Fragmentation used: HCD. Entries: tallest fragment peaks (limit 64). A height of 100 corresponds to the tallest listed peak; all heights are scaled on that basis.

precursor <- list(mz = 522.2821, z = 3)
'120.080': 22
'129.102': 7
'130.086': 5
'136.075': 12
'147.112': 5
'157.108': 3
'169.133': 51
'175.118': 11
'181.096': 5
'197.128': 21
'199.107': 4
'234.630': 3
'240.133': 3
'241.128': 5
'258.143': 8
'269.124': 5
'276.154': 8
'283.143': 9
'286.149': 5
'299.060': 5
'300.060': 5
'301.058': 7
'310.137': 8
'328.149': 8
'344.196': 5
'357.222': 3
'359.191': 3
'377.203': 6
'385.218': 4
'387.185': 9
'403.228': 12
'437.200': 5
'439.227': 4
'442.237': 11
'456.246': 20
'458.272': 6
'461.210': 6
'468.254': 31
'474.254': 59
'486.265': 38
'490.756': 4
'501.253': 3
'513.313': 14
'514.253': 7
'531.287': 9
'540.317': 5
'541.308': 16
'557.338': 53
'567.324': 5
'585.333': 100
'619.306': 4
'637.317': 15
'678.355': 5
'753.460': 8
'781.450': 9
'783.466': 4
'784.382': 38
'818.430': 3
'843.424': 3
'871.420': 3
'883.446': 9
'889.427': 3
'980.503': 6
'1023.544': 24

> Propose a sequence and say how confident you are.
REVTVPVFYPTEK
Match confidence: 99%
Other contenders: none found

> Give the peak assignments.
- y1+, 147.112
- y2+, 276.154
- y3+, 377.203
- y4+, 474.254
- y5+, 637.317
- y6+, 784.382
- y7+, 883.446
- y8+, 980.503
- y8++, 490.756
- b2+, 286.149
- b3+, 385.218
- b4+, 486.265
- b5+, 585.333
- b7+, 781.450
- y1-H2O+, 129.102
- y1-NH3+, 130.086
- y2-H2O+, 258.143
- y3-H2O+, 359.191
- y4-H2O+, 456.246
- y5-H2O+, 619.306
- y9-H2O++, 531.287
- b2-NH3+, 269.124
- b4-H2O+, 468.254
- b4-H2O++, 234.630
- b5-H2O+, 567.324
- a3+, 357.222
- a4+, 458.272
- a5+, 557.338
- a7+, 753.460
- VP-CO internal, 169.133
- PT-H2O internal, 181.096
- VP internal, 197.128
- PT internal, 199.107
- PTE-H2O internal, 310.137
- PTE internal, 328.149
- PVF internal, 344.196
- immonium F, 120.080
- immonium Y, 136.075

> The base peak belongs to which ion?
The identity of the m/z 585.333 peak is b5+: the first 5 residues (REVTV), charge 1+.